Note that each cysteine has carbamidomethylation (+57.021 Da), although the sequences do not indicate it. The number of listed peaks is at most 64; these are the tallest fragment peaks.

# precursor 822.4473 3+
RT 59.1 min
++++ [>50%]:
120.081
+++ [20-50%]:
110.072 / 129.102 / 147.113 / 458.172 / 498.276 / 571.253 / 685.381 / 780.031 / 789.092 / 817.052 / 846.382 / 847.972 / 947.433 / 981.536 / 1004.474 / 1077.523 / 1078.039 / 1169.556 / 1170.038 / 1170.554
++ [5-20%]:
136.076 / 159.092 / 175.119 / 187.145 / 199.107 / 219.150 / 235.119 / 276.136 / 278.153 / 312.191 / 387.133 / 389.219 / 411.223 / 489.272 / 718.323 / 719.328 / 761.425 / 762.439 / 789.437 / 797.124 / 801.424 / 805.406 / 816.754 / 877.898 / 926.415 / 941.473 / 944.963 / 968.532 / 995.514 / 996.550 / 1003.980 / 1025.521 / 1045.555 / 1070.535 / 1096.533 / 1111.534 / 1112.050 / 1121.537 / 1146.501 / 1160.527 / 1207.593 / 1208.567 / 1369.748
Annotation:
147.113  y1
411.223  y3
981.536  y8
1369.748  y11
685.381  y11++
968.532  y17++
199.107  b2
312.191  b3
129.102  y1-H2O
761.425  y13-H2O++
389.219  internal PYK
120.081  Imm-F
136.076  Imm-Y
Match: TPLAM(ox)ELGPVAPYKPFQVVTYK - fairly confident
Mods: oxidation on M5
Molecular formula: C117H181N25O31S
Calculated mass: 2464.3076 Da
Precursor error: +5.1 ppm
Cleavages seen: 7 of 21
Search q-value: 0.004
Neutral mass: 2464.320 Da
Stretches of unproven order: T1-P2, A4-M5, E6-A11, P12-K14, P15-V19, T20-Y21

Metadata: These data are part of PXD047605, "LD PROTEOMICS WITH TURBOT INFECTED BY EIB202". The sample originates from Scophthalmus maximus. The sample: material: liver lipid droplets; time: 48 hours post-injection; treatment: PBS injection (control). Proteins were digested with trypsin. Setup: Q Exactive HF, HCD.